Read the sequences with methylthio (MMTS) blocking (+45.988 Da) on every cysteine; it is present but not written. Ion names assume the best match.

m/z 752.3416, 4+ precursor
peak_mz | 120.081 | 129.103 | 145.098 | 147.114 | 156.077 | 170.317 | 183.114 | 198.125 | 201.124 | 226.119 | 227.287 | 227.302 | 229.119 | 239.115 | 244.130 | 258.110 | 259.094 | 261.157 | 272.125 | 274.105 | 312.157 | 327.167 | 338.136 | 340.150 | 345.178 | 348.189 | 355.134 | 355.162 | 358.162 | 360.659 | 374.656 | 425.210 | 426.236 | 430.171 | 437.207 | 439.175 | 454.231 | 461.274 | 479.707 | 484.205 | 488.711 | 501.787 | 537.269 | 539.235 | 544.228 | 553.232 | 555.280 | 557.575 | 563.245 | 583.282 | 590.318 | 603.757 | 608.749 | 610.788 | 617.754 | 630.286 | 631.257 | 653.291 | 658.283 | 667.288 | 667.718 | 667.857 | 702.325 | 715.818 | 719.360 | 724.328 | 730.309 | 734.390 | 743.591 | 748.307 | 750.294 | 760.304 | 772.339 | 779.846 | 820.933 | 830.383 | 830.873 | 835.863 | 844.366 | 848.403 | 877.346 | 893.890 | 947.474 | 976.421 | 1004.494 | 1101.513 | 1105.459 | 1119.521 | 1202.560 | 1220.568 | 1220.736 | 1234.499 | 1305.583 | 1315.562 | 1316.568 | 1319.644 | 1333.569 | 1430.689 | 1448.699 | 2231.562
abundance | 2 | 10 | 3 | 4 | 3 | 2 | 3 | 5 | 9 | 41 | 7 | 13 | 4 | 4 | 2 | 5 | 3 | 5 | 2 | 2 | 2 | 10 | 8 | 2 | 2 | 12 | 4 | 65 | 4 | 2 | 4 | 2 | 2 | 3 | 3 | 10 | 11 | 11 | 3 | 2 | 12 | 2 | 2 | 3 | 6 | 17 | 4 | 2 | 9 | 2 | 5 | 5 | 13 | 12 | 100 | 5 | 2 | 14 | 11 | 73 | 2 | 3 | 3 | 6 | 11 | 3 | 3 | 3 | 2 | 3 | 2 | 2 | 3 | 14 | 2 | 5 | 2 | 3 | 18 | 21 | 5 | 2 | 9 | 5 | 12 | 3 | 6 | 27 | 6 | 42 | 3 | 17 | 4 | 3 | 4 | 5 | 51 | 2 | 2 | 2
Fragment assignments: 147.114 (y1 +K), 261.157 (y2 +N), 348.189 (y3 +S), 461.274 (y4 +L), 590.318 (y5 +E), 719.360 (y6 +E), 848.403 (y7 +E), 947.474 (y8 +V), 1004.494 (y9 +G), 1119.521 (y10 +N[Deamidated]), 1220.568 (y11 +T), 610.788 (y11++), 1319.644 (y12 +V), 239.115 (b2 +HT), 748.307 (b6), 374.656 (b6++), 877.346 (b7 +E), 439.175 (b7++), 976.421 (b8 +V), 488.711 (b8++), 1105.459 (b9 +E), 553.232 (b9++), 1234.499 (b10 +E), 617.754 (b10++), 1333.569 (b11 +V), 667.288 (b11++), 715.818 (b12++ +P), 779.846 (b13++ +Q), 844.366 (b14++ +E), 563.245 (b14+++), 129.103 (y1-H2O), 244.130 (y2-NH3), 1101.513 (y10-H2O), 1202.560 (y11-H2O), 430.171 (b7-H2O++), 479.707 (b8-H2O++), 544.228 (b9-H2O++), 608.749 (b10-H2O++), 1315.562 (b11-H2O), 658.283 (b11-H2O++), 1305.583 (a11), 183.114 (internal VT-H2O), 198.125 (internal PQ-CO), 201.124 (internal VT), 226.119 (internal PQ), 229.119 (internal EV), 258.110 (internal QE), 259.094 (internal EE), 272.125 (internal N[Deamidated]GV), 274.105 (internal TN[Deamidated]G), 340.150 (internal EVE-H2O), 355.162 (internal PQE), 358.162 (internal EVE), 454.231 (internal EVPQ), 555.280 (internal PQEVT)
Peptide: HTEENHEVEEVPQEVTN[Deamidated]GVEEELSNK
Match confidence: 99%
Modifications: deamidation on N17
Molecular formula: C124H192N34O53
Calculated monoisotopic mass: 3005.3374 Da
Precursor mass error: -0.0 ppm
Intensity explained: 83%
Backbone bonds with an ion: 21 of 25
Residues whose order the peaks leave open: H1-T2, E3-H6

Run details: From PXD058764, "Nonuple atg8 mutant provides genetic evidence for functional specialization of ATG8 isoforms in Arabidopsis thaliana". This one is from Arabidopsis thaliana. Conditions of this sample: strain: Col-0; material: seedlings, 7-day-old; extract: streptavidin pull-down of biotinylated proteins, on-bead trypsin digest. Proteins were proteolysed with trypsin. Fragment spectra were generated by HCD and measured on Orbitrap Exploris 480.